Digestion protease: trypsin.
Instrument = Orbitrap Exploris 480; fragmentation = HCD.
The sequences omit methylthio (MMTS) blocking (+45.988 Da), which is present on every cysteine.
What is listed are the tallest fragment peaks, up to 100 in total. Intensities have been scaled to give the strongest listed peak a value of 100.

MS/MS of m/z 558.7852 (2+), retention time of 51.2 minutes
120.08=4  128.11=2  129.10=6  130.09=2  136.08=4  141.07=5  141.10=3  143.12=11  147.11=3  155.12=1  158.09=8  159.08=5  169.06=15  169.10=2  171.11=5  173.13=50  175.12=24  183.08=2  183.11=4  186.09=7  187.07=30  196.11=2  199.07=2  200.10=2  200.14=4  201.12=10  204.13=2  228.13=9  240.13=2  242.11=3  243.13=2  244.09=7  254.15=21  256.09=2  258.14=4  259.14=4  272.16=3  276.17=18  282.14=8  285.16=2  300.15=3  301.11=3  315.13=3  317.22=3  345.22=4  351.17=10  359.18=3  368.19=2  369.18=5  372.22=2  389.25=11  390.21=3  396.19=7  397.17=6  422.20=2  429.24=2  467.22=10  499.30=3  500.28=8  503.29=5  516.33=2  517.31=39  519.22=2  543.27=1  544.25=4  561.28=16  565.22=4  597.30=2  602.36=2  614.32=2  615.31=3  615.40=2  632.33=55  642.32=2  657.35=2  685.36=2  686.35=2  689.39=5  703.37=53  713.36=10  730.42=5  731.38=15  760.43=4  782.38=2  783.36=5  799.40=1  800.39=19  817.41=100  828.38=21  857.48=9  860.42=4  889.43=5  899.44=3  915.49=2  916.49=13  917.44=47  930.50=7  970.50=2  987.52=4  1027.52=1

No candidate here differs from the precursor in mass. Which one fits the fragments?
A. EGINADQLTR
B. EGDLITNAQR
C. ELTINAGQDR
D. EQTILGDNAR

A: EGINADQLTR.

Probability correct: 99%
Ions assigned:
143.12 → internal GI-CO
158.09 → y_1-NH3
159.08 → a_2
169.06 → b_2-H2O
171.11 → internal GI
175.12 → y_1
186.09 → internal NA
187.07 → b_2
200.14 → internal IN-CO
228.13 → internal IN
244.09 → internal DQ
259.14 → y_2-NH3
272.16 → a_3
276.17 → y_2
282.14 → b_3-H2O
285.16 → internal GIN
300.15 → b_3
301.11 → internal NAD
315.13 → internal ADQ
372.22 → y_3-NH3
389.25 → y_3
396.19 → b_4-H2O
397.17 → b_4-NH3
467.22 → b_5-H2O
499.30 → y_4-H2O
500.28 → y_4-NH3
517.31 → y_4
614.32 → y_5-H2O
615.31 → y_5-NH3
632.33 → y_5
685.36 → y_6-H2O
686.35 → y_6-NH3
703.37 → y_6
799.40 → y_7-H2O
800.39 → y_7-NH3
817.41 → y_7
930.50 → y_8
987.52 → y_9